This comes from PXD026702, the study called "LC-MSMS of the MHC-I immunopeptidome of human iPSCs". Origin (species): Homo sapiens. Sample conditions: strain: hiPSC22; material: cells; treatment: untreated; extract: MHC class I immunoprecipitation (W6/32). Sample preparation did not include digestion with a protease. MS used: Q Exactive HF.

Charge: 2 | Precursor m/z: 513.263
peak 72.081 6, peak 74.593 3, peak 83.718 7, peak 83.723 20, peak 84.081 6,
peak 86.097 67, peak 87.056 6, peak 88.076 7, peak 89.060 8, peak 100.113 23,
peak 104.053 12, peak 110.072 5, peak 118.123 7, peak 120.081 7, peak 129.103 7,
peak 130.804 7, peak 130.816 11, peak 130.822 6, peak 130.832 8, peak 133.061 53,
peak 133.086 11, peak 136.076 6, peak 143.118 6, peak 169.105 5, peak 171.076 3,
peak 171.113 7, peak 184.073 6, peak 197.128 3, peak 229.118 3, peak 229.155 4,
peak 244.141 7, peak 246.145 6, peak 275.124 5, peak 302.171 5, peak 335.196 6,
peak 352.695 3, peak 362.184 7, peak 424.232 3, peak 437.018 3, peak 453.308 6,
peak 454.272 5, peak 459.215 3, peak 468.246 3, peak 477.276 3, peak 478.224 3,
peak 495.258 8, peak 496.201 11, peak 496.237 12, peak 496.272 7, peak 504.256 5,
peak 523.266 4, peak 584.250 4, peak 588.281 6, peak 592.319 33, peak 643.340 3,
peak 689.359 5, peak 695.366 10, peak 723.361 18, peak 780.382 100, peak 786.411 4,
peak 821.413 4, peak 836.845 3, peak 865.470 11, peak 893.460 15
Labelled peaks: 133.06 (y1 +N), 246.15 (y2 +L), 588.28 (y6), 244.14 (b2 +RS), 592.32 (b6), 723.36 (b7 +M), 362.18 (b7++), 780.38 (b8 +G), 893.46 (b9 +L), 229.12 (y2-NH3), 695.37 (a7), 865.47 (a9), 504.26 (p-H2O++), 143.12 (int. GL-CO), 171.11 (int. GL), 86.10 (Imm-L/I), 87.06 (Imm-N), 104.05 (Imm-M)
Likeliest peptide: RSPPPGMGLN
ID confidence: 0.99
Competing matches: n/a
Molecular formula: C43H72N14O13S | Calculated mass: 1024.5124 Da | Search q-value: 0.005 | Source protein: Splicing factor, proline- and glutamine-rich (SFPQ, P23246) | Organism: Homo sapiens